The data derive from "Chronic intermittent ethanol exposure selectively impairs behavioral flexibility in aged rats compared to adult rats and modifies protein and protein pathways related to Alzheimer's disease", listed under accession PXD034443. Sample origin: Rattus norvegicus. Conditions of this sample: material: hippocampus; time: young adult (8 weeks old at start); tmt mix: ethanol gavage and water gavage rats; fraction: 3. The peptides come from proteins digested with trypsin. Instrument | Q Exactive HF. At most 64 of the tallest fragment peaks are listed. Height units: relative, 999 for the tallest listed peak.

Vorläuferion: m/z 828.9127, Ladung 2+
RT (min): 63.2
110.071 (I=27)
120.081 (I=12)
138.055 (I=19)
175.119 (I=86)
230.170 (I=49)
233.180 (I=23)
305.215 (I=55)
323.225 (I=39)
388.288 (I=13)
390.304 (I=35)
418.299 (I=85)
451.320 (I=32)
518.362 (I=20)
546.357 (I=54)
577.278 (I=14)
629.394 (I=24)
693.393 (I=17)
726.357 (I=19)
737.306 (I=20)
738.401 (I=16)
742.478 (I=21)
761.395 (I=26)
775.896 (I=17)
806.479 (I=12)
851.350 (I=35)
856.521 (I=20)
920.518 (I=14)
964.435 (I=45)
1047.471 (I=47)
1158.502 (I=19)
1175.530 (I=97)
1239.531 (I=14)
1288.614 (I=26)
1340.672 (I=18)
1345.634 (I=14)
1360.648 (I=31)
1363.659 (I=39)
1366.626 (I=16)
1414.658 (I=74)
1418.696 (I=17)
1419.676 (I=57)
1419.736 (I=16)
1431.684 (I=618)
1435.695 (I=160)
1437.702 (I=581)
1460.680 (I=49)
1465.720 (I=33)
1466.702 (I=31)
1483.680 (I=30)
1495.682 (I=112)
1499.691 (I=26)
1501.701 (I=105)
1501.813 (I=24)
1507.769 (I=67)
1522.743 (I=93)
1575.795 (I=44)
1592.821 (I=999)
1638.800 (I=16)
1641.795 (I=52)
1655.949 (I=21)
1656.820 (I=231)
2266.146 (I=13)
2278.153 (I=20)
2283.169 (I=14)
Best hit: (tmtpro)-LQM(ox)LNC(cam)C(cam)IER
How sure: 90%
Mods: a TMTpro tag on the N-terminus, oxidation on M3, carbamidomethylation on C6 and carbamidomethylation on C7
Calculated monoisotopic mass: 1655.8118 Da
Cleavages seen: 7 of 9
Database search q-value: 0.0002
Observed mass: 1655.811 Da
Residues the ladder does not order: C7-E9
Interpreted peaks:
110.071 (I=27) <unassigned>
120.081 (I=12) <unassigned>
138.055 (I=19) <unassigned>
175.119 (I=86) <y1>
230.170 (I=49) <unassigned>
233.180 (I=23) <unassigned>
305.215 (I=55) <intact tag>
323.225 (I=39) <unassigned>
388.288 (I=13) <unassigned>
390.304 (I=35) <a1>
418.299 (I=85) <b1>
451.320 (I=32) <unassigned>
518.362 (I=20) <a2>
546.357 (I=54) <b2>
577.278 (I=14) <y4>
629.394 (I=24) <b3-CH4SO>
693.393 (I=17) <b3>
726.357 (I=19) <unassigned>
737.306 (I=20) <y5>
738.401 (I=16) <unassigned>
742.478 (I=21) <b4-CH4SO>
761.395 (I=26) <unassigned>
775.896 (I=17) <unassigned>
806.479 (I=12) <b4>
851.350 (I=35) <y6>
856.521 (I=20) <b5-CH4SO>
920.518 (I=14) <b5>
964.435 (I=45) <y7>
1047.471 (I=47) <y8-CH4SO>
1158.502 (I=19) <unassigned>
1175.530 (I=97) <y9-CH4SO>
1239.531 (I=14) <y9>
1288.614 (I=26) <unassigned>
1340.672 (I=18) <unassigned>
1345.634 (I=14) <unassigned>
1360.648 (I=31) <unassigned>
1363.659 (I=39) <unassigned>
1366.626 (I=16) <unassigned>
1414.658 (I=74) <unassigned>
1418.696 (I=17) <unassigned>
1419.676 (I=57) <unassigned>
1419.736 (I=16) <unassigned>
1431.684 (I=618) <unassigned>
1435.695 (I=160) <unassigned>
1437.702 (I=581) <unassigned>
1460.680 (I=49) <unassigned>
1465.720 (I=33) <unassigned>
1466.702 (I=31) <unassigned>
1483.680 (I=30) <unassigned>
1495.682 (I=112) <unassigned>
1499.691 (I=26) <unassigned>
1501.701 (I=105) <unassigned>
1501.813 (I=24) <unassigned>
1507.769 (I=67) <unassigned>
1522.743 (I=93) <unassigned>
1575.795 (I=44) <unassigned>
1592.821 (I=999) <unassigned>
1638.800 (I=16) <unassigned>
1641.795 (I=52) <unassigned>
1655.949 (I=21) <unassigned>
1656.820 (I=231) <p>
2266.146 (I=13) <unassigned>
2278.153 (I=20) <unassigned>
2283.169 (I=14) <unassigned>